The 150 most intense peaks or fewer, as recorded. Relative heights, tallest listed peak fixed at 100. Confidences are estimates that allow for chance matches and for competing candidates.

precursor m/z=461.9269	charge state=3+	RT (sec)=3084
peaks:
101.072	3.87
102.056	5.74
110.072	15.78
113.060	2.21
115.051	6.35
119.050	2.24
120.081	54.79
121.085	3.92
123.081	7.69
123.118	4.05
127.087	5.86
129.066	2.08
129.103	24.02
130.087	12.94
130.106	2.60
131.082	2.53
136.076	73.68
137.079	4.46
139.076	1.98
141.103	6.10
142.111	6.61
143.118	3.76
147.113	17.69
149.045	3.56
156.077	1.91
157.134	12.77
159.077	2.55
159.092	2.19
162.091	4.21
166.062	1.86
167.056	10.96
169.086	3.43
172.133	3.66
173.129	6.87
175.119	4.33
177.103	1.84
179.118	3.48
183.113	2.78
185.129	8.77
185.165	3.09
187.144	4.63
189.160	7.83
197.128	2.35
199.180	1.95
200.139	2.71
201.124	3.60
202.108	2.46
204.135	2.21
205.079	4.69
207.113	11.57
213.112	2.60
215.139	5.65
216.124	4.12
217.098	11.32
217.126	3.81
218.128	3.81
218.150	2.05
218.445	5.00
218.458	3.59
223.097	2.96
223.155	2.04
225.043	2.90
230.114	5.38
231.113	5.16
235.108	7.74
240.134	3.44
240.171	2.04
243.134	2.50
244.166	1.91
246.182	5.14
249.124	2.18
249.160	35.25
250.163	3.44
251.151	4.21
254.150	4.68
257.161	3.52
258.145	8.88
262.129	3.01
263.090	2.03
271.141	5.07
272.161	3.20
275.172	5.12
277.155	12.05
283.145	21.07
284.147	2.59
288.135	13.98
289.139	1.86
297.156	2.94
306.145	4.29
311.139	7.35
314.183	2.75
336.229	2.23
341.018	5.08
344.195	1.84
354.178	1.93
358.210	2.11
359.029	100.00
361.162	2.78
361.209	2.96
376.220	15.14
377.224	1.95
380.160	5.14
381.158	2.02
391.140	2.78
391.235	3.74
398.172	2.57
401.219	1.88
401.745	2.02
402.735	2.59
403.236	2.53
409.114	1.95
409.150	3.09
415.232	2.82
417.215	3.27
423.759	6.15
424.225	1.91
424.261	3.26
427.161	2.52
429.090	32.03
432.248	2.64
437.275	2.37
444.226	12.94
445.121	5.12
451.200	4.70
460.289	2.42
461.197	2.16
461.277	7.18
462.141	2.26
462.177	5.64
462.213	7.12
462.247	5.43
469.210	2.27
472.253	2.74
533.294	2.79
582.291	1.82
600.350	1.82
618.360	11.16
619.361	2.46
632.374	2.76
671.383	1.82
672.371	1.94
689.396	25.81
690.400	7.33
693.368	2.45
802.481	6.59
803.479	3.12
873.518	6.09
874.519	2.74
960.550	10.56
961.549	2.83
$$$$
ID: IYFSAIAK[GG]TQK
Confidence: 99%
Bond coverage: 9 of 10 | Taxon: Homo sapiens | Residues the ladder does not order: I1-Y2
Matched peaks: imm. Q = 101.072, imm. F = 120.081, imm. F 13C = 121.085, y1-H2O = 129.103, y1-NH3 = 130.087, y1-H2O 13C = 130.106, imm. Y = 136.076, imm. Y 13C = 137.079, y1 = 147.113, a2 = 249.160, a2 13C = 250.163, SAI-H2O internal = 254.150, y2-H2O = 257.161, y2-NH3 = 258.145, SAI internal = 272.161, y2 = 275.172, b2 = 277.155, FSA-H2O internal = 288.135, FSA-H2O internal 13C = 289.139, FSA internal = 306.145, y3-H2O = 358.210, y3 = 376.220, y3 13C = 377.224, YFS-H2O internal = 380.160, YFS internal = 398.172, y6²⁺ = 401.745, AK[GG]T internal = 415.232, b3 = 424.225, YFSA internal = 469.210, K[GG]TQ internal = 472.253, b5 = 582.291, y4-H2O = 600.350, y4 = 618.360, y4 13C = 619.361, y5-H2O = 671.383, y5-NH3 = 672.371, y5 = 689.396, y5 13C = 690.400, y6 = 802.481, y6 13C = 803.479, y7 = 873.518, y7 13C = 874.519, y8 = 960.550, y8 13C = 961.549

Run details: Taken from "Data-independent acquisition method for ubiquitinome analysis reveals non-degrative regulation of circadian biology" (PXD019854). The material is from Homo sapiens. The study develops a data-independent acquisition workflow for antibody-enriched diGly (ubiquitin remnant) peptides and applies it to TNF signaling and the circadian ubiquitinome in human cell lines. Experimental condition: strain: U2OS; material: cells; treatment: MG132 (proteasome inhibitor); dose: 10 µM; time: 4 h; medium: DMEM with 10% fetal bovine serum; extract: diGly (K-ε-GG) antibody enrichment; fraction: pool P2. The proteins had been digested by trypsin. Note that the data were acquired on Q Exactive with HCD fragmentation.